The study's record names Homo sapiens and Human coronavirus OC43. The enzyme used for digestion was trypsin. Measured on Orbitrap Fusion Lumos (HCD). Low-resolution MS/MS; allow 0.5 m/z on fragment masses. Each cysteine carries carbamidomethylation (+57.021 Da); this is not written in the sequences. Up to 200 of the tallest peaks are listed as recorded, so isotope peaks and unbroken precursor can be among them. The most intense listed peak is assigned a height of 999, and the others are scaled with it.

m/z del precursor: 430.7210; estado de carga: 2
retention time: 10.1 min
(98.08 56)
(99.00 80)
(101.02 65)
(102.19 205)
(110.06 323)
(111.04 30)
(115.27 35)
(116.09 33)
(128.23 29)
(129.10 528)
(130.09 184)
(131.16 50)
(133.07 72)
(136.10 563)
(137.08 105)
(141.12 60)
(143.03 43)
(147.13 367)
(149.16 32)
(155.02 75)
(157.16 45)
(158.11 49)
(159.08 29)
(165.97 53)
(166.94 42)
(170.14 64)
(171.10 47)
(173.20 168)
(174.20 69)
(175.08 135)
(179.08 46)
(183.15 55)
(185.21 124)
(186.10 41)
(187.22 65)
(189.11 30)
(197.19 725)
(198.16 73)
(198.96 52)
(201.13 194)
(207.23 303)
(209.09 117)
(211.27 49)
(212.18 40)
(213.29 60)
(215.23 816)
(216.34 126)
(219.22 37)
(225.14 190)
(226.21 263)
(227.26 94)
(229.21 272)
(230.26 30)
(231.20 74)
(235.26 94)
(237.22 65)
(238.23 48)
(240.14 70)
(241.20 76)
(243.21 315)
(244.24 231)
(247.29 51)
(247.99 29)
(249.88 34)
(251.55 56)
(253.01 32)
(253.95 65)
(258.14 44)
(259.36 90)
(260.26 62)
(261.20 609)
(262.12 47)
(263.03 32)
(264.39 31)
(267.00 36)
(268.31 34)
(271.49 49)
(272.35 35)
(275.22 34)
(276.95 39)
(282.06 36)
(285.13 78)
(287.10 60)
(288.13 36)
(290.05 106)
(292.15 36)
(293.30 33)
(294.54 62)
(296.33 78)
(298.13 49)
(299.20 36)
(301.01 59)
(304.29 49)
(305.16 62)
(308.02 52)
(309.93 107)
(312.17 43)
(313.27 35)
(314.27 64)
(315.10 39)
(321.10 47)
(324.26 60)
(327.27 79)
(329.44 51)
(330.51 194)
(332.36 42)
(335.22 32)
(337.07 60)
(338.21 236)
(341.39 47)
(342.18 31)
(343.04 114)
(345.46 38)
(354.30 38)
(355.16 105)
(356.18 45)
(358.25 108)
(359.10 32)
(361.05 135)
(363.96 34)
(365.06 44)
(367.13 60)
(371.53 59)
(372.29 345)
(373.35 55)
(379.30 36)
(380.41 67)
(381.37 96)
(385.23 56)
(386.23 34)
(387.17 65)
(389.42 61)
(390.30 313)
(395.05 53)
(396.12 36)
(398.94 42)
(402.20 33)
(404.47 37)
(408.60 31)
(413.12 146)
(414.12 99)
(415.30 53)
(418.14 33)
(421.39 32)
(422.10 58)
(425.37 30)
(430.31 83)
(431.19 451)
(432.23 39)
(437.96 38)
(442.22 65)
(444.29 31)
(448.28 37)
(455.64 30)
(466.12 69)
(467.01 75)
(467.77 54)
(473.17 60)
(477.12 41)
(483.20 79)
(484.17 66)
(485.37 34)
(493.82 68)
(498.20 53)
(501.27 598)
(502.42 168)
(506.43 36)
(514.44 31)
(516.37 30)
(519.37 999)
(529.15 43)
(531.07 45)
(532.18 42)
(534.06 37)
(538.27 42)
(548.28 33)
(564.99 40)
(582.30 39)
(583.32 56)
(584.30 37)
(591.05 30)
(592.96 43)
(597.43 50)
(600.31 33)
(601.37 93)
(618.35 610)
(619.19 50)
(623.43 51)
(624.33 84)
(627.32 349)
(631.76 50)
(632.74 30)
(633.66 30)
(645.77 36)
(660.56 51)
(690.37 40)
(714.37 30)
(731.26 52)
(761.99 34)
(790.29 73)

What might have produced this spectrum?
1. ELVEENK (99%)

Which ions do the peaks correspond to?
a1 at 102.19 | y1-H2O at 129.10 | y1 at 147.13 | a2 at 215.23 | b2-H2O at 225.14 | b2 at 243.21 | y2 at 261.20 | y5²⁺ at 309.93 | a3 at 314.27 | b3-H2O at 324.26 | y3 at 390.30 | y4 at 519.37 | y5-NH3 at 601.37 | y5 at 618.35 | y5 isotope at 619.19